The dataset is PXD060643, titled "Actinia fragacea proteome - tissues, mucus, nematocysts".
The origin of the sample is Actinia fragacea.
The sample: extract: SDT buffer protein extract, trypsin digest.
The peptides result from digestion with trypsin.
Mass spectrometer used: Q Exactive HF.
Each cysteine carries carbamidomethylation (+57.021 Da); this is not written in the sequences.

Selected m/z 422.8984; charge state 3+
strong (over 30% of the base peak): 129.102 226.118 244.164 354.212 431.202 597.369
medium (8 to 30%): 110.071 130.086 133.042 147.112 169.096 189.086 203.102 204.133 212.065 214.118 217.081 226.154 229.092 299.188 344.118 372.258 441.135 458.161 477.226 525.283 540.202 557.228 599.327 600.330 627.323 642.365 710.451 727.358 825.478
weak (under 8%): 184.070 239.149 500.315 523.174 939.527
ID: VNNNDLPQKPK [99%]
Modified residues: none; Elemental formula: C54H91N17O18; Calculated monoisotopic mass: 1265.6728 Da; Precursor error: +0.5 ppm; Explained intensity: 58%; Bonds covered: 9 of 10; Observed mass: 1265.673 Da; Order taken from the database: V1-N2
Ion assignments:
m/z 129.102: y1-H2O
m/z 130.086: y1-NH3
m/z 147.112: y1
m/z 214.118: b2
m/z 226.154: y2-H2O
m/z 244.164: y2
m/z 299.188: y5 2+
m/z 344.118: int(NND)
m/z 354.212: int(PQK)
m/z 372.258: y3
m/z 458.161: int(NNND)
m/z 500.315: y4
m/z 540.202: b5-NH3
m/z 557.228: b5
m/z 597.369: y5
m/z 710.451: y6
m/z 825.478: y7
m/z 939.527: y8